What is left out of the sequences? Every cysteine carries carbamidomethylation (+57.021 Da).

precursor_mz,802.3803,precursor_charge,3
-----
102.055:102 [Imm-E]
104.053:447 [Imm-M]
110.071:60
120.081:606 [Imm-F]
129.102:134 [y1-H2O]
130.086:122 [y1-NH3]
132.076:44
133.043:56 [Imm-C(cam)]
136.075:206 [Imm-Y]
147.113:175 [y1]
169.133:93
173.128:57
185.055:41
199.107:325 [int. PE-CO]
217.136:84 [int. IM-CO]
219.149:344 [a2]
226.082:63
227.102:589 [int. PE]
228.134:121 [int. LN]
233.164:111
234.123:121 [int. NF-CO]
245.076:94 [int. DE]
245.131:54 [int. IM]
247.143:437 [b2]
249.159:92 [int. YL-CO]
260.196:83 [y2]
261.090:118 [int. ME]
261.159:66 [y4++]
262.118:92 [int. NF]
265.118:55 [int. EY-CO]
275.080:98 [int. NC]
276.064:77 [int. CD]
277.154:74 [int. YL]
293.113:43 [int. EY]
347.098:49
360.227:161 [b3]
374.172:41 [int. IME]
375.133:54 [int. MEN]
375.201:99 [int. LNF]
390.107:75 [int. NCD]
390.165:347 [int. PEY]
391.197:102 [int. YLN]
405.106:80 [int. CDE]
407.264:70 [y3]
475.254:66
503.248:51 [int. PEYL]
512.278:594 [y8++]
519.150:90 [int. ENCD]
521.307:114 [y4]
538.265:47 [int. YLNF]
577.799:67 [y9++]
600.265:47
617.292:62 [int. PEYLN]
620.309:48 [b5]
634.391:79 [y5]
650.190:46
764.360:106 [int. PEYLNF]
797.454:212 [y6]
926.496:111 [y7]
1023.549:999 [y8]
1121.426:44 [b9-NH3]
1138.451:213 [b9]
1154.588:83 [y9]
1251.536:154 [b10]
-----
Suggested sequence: VFIMENCDELMPEYLNFIK
Chance of being right: 0.99
Close rivals: none
PTMs: only the fixed ones
Chemical formula: C109H165N23O32S3
Precursor error: +1.6 ppm
Explained intensity: 93%
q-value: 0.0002
Protein match: Heat shock protein 90 (bma-hsp-90, A0A0H5S7Y7)
Location: 350-368
Precursor neutral mass: 2404.119 Da
Order taken from the database: V1-F2, M4-E5, N6-E9

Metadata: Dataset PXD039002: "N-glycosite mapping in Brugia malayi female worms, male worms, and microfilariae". The sample was obtained from Brugia malayi. The study maps N-linked glycosylation sites across the proteome of the filarial parasite Brugia malayi at three host stages: adult female worms, adult male worms and microfilariae. Tryptic peptides were deglycosylated with PNGase F in 18O water, either without enrichment (total) or after Fbs1-GYR enrichment of N-glycopeptides. Each stage sample was a pooled lysate analysed in technical triplicate. The sample: material: microfilariae; time: microfilariae; treatment: PNGase F deglycosylation in 18O water; extract: total tryptic peptides (no enrichment). The digest was prepared with trypsin. Instrument: Q Exactive, HCD.